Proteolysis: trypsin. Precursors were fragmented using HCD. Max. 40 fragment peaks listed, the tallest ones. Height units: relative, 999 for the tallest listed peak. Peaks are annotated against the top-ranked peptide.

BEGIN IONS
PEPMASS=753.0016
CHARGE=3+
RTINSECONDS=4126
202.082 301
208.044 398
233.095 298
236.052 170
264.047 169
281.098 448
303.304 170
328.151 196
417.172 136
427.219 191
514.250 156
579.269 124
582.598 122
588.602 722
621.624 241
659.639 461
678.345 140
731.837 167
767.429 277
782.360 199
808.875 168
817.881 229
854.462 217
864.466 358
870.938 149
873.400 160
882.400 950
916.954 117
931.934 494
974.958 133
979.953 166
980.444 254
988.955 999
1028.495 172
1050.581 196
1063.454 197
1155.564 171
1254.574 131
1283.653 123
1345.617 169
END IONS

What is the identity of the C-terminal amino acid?
Leucine or isoleucine, symbol L/I.

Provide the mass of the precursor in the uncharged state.
2255.983 Da, from (m/z − 1.00728) × 3.

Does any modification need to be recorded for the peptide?
Reportable modification: yes; methylthio (MMTS) blocking on C20.

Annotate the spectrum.
202.082 -> b(2) | 236.052 -> internal NC[Methylthio]-CO | 264.047 -> internal NC[Methylthio] | 281.098 -> y(2) | 417.172 -> b(4) | 731.837 -> b(14)++ | 782.360 -> b(15)++ | 808.875 -> b(16)-H2O++ | 817.881 -> b(16)++ | 873.400 -> b(17)-H2O++ | 882.400 -> b(17)++ | 931.934 -> b(18)++ | 979.953 -> b(19)-H2O++ | 980.444 -> b(19)-NH3++ | 988.955 -> b(19)++ | 1063.454 -> b(20)++ | 1254.574 -> b(12)

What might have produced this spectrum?
SNNTSKPSHSVDAHTAEVNC[Methylthio]L 0.99

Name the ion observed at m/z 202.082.
At m/z 202.082: b(2), corresponding to the first 2 residues (SN), charge 1+.

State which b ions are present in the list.
b2, b4, b12, b14, b15, b16, b17, b18, b19 and b20.

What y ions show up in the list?
y2.